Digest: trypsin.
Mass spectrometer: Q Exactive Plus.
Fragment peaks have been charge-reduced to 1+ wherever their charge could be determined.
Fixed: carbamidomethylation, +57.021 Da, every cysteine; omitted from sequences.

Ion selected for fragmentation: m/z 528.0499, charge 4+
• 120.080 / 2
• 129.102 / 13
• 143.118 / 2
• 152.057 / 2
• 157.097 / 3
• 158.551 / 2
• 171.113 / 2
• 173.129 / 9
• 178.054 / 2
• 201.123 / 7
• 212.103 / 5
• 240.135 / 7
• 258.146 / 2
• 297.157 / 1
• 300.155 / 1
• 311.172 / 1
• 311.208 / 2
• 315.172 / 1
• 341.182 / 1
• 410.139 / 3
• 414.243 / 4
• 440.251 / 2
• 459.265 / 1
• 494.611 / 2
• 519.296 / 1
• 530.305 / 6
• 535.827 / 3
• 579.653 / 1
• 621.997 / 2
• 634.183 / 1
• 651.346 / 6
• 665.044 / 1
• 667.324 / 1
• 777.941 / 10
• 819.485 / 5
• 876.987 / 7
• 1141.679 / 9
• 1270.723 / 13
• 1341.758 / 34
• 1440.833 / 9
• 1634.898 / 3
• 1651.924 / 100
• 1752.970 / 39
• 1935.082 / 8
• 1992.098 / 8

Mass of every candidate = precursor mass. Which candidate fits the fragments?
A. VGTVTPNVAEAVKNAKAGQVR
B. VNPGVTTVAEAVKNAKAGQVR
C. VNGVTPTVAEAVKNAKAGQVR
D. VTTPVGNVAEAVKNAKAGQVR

Choose A, VGTVTPNVAEAVKNAKAGQVR.

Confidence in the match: confident
Ions assigned: 129.102 [a2] | 143.118 [internal VA-CO] | 157.097 [b2] | 171.113 [internal VA] | 173.129 [internal TV-CO] | 201.123 [internal TV] | 212.103 [internal PN] | 240.135 [b3-H2O] | 258.146 [b3] | 300.155 [internal VAE] | 311.172 [internal PNV] | 440.251 [b5-H2O] | 459.265 [y4] | 530.305 [y5] | 535.827 [y10^2] | 651.346 [b7-H2O] | 777.941 [y15^2] | 876.987 [y17^2] | 1141.679 [y11] | 1270.723 [y12] | 1341.758 [y13] | 1440.833 [y14] | 1634.898 [y16-NH3] | 1651.924 [y16] | 1752.970 [y17] | 1935.082 [b20] | 1992.098 [y20-H2O]